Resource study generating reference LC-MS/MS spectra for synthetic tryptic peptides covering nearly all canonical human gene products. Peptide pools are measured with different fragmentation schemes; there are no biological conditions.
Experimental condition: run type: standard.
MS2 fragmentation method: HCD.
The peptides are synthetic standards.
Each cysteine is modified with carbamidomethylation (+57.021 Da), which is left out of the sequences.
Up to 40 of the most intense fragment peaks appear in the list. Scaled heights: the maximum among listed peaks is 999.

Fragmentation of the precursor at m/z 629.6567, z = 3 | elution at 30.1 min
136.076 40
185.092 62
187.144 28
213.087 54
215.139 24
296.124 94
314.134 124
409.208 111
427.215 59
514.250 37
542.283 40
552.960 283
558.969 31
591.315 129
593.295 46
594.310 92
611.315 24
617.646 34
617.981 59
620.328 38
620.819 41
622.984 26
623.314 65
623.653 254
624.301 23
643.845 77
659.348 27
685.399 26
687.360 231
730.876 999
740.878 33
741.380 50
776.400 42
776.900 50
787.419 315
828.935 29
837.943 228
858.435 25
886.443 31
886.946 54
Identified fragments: [(594.310, "y_10(2+)"), (643.845, "y_11(2+) +V"), (687.360, "y_12(2+) +S"), (730.876, "y_13(2+) +S"), (787.419, "y_14(2+) +L"), (837.943, "y_15(2+) +T"), (591.315, "y_16(3+) +P"), (213.087, "b_2 +DP"), (314.134, "b_3 +T"), (427.215, "b_4 +L"), (514.250, "b_5 +S"), (828.935, "y_15-H2O(2+)"), (296.124, "b_3-H2O"), (409.208, "b_4-H2O"), (185.092, "a_2"), (623.653, "precursor-H2O(3+)"), (187.144, "int TL-CO"), (215.139, "int TL")]
Hits:
1. DPTLSSVQASQLEEARR [90%]
Mods: none
Formula: C77H131N25O30
Monoisotopic mass: 1885.9494 Da
Share of listed intensity explained: 73%
Cleavages seen: 7 of 16
Neutral mass: 1885.948 Da